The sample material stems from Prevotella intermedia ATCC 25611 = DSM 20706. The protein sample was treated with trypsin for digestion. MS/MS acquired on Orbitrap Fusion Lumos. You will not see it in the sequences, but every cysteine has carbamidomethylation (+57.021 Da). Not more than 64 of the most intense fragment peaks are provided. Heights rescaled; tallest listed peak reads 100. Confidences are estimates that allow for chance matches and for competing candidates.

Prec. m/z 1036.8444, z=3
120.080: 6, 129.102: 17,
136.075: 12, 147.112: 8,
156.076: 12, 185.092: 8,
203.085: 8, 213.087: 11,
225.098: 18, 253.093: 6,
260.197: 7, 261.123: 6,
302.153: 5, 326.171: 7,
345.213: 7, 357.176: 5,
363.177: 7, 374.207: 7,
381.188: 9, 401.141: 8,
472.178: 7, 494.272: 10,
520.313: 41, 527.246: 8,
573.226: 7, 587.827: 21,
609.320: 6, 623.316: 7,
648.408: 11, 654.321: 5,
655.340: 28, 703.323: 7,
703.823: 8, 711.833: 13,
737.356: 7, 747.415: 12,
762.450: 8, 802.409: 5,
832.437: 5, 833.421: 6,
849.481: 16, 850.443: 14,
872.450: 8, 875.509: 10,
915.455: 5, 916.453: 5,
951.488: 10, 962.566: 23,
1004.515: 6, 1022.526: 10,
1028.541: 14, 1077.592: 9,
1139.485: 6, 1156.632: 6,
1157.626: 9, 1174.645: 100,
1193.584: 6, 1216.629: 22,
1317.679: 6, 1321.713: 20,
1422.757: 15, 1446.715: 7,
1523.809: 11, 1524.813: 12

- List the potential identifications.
  N(+0.98)HKLENITAGNNDYTTFPDLSNKPYLK
Confidence: 95%

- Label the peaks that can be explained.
  120.080 [Imm-F], 129.102 [y1-H2O], 136.075 [Imm-Y], 147.112 [y1], 185.092 [internal-PD-CO], 213.087 [internal-PD], 225.098 [a2], 253.093 [b2], 260.197 [y2], 261.123 [internal-PY], 326.171 [internal-PDL], 357.176 [internal-LEN], 363.177 [b3-H2O], 374.207 [internal-PYL], 381.188 [b3], 401.141 [internal-GNND], 494.272 [b4], 520.313 [y4], 527.246 [internal-PDLSN], 587.827 [y10^2], 623.316 [b5], 648.408 [y5], 654.321 [b12^2], 655.340 [internal-PDLSNK], 703.323 [b13-NH3^2], 703.823 [b13-NH3^2 M+1], 711.833 [b13^2], 737.356 [b6], 762.450 [y6], 832.437 [b7-H2O], 833.421 [b7-NH3], 849.481 [y7], 850.443 [b7], 951.488 [b8], 962.566 [y8], 1004.515 [b9-H2O], 1022.526 [b9], 1077.592 [y9], 1156.632 [y10-H2O], 1157.626 [y10-NH3], 1174.645 [y10], 1193.584 [b11], 1321.713 [y11], 1422.757 [y12], 1523.809 [y13], 1524.813 [y13 M+1]

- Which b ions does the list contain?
  b2, b3, b4, b5, b6, b7, b8, b9, b11, b12 and b13.

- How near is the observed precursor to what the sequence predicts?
  The computed m/z is 1036.8473; the error is therefore -2.8 ppm.

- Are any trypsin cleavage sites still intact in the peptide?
  The sequence shows 1: after K3.

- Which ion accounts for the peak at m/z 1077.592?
  You are looking at y9 at m/z 1077.592, which corresponds to the last 9 residues (DLSNKPYLK), charge 1+.